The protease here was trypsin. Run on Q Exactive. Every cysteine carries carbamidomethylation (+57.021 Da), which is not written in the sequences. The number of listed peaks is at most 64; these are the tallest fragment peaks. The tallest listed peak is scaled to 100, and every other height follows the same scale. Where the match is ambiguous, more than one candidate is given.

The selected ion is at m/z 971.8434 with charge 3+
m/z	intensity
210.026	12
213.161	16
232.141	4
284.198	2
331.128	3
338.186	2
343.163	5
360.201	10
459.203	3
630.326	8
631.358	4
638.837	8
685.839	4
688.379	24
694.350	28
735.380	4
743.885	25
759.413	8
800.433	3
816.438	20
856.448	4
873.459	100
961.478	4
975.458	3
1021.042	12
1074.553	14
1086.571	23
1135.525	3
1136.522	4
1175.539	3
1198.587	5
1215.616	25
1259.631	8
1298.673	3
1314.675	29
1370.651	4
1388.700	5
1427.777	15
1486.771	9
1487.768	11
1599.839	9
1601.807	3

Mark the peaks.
{"y2": 232.141, "y4": 360.201, "y7": 631.358, "y8": 688.379, "y9": 759.413, "y10": 816.438, "y11": 873.459, "y13": 1086.571, "y14": 1215.616, "y15": 1314.675, "y16": 1427.777, "b2": 213.161, "b3": 284.198, "b9": 961.478, "b10": 1074.553, "b12": 1259.631, "b12++": 630.326, "b13++": 694.350, "b14": 1486.771, "b14++": 743.885, "b15": 1599.839, "b15++": 800.433, "b19++": 1021.042, "y14-NH3": 1198.587, "b13-NH3": 1370.651, "b13-NH3++": 685.839, "b14-NH3++": 735.380, "VEN internal": 343.163, "b14 isotope": 1487.768}

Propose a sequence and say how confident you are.
1. LVAESMSKDLGQQVIVENVGGAGGTLGAGR 0.99

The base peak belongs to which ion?
m/z 873.459 is assigned as y11, that is, the last 11 residues (GGAGGTLGAGR), charge 1+.